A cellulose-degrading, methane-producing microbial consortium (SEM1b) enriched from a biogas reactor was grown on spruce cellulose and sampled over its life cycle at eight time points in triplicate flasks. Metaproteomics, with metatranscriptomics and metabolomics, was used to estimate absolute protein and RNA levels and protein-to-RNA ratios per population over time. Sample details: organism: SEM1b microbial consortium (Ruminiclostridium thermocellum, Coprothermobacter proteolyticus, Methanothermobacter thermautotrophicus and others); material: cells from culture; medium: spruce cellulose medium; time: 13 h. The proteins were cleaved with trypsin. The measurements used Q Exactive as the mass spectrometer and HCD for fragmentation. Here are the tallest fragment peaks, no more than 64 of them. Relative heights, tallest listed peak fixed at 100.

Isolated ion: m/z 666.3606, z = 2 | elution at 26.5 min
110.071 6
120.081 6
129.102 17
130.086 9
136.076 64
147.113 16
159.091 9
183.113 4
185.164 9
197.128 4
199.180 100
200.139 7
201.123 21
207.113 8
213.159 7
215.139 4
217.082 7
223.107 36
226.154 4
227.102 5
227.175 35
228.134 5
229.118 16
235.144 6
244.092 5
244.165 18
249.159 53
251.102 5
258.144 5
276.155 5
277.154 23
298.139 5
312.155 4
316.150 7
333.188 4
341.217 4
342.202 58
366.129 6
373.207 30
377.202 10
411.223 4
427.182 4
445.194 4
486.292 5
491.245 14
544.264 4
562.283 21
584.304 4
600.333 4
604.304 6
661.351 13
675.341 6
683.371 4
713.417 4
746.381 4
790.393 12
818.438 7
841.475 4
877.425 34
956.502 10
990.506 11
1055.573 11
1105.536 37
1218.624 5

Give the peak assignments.
147.113 → y1 +K
276.155 → y2 +E
373.207 → y3 +P
486.292 → y4 +L
600.333 → y5 +N
713.417 → y6 +L
841.475 → y7 +Q
956.502 → y8 +D
1055.573 → y9 +V
1218.624 → y10 +Y
277.154 → b2 +LY
491.245 → b4 +VD
129.102 → y1-H2O
130.086 → y1-NH3
258.144 → y2-H2O
249.159 → a2
341.217 → int(LNL)
136.076 → Imm-Y

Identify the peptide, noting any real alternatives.
1. LYVDQLNLPEK [90%]

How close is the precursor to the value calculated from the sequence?
Computed m/z 666.3639, giving -5.0 ppm error.

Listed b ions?
b2 and b4.